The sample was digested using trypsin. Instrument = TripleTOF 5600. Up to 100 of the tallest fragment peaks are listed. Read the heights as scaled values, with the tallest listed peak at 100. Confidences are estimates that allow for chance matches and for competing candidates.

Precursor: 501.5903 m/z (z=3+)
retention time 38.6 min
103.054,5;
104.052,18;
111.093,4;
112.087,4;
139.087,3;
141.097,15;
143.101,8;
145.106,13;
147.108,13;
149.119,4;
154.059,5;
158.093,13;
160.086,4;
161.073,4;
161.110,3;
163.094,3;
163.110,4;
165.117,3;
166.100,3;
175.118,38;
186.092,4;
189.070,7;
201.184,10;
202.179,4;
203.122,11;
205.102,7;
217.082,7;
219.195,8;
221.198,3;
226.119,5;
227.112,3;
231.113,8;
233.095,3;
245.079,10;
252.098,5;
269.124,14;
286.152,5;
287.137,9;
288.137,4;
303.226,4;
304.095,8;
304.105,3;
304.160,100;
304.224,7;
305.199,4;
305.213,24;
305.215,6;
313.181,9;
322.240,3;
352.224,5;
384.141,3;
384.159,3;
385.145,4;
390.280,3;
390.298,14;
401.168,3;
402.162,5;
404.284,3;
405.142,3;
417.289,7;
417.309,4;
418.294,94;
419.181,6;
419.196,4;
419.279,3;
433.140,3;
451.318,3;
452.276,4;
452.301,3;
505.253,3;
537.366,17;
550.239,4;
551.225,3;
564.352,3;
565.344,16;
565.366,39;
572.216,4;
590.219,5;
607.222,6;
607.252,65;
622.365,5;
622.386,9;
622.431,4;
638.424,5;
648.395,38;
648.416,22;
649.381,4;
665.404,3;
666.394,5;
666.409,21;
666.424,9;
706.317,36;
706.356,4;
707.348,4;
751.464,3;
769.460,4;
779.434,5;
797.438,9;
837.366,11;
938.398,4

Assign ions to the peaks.
175.118: y1 | 304.160: y2 | 419.196: y3 | 550.239: y4 | 607.252: y5 | 706.317: y6 | 837.366: y7 | 419.181: y7++ | 938.398: y8 | 418.294: b1 | 565.366: b2 | 666.409: b3 | 797.438: b4 | 158.093: y1-NH3 | 286.152: y2-H2O | 287.137: y2-NH3 | 402.162: y3-NH3 | 590.219: y5-NH3 | 648.395: b3-H2O | 779.434: b4-H2O | 390.298: a1 | 537.366: a2 | 638.424: a3 | 769.460: a4 | 161.073: internal GM-CO | 189.070: internal GM | 203.122: internal MV-CO | 231.113: internal MV | 233.095: internal TM | 288.137: internal MVG | 304.095: internal GMD | 433.140: internal GMDE | 104.052: imm. M | 112.087: imm. R-NH3 | 305.213: intact tag

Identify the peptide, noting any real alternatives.
[+304.2054]-LFTMVGMDER 99%

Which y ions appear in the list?
y1, y2, y3, y4, y5, y6, y7 and y8.

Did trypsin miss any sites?
None.

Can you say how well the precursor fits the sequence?
Calculated m/z: 501.5931; error: -5.7 ppm.